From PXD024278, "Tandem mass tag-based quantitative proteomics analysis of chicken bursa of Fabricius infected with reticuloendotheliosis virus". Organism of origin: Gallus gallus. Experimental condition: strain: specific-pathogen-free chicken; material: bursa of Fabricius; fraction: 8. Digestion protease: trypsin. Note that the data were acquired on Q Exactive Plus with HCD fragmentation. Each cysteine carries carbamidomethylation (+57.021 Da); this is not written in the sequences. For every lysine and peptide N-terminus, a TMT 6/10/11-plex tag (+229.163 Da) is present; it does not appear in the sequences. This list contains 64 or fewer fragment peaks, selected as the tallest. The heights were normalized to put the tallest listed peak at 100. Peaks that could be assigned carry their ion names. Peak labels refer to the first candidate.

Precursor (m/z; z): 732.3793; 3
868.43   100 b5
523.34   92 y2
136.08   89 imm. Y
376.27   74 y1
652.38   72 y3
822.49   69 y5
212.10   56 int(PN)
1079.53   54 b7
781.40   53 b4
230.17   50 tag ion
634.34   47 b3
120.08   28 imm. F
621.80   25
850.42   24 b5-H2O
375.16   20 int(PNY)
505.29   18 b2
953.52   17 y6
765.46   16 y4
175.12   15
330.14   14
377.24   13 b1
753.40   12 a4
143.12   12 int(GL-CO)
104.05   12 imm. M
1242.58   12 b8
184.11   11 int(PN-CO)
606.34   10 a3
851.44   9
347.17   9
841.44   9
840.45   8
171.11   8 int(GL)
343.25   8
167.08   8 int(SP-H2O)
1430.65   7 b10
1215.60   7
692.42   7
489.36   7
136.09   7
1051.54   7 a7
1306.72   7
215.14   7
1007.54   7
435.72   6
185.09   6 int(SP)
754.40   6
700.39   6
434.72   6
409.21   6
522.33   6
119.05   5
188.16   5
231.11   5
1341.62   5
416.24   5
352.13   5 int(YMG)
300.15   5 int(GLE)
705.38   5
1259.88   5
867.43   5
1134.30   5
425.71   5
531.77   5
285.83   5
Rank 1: FQEFSPNYMGLEFK
Estimated confidence: near certain
Modifications: only the fixed ones
Elemental formula: C98[13C]8H153N19[15N]2O27S
Precursor error: -0.6 ppm
Share of listed intensity explained: 81%
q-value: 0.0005
Protein match: Ephrin-B1 (EFNB1, O73612)
Taxon: Gallus gallus
Order not fixed by the main ion series: P6-N7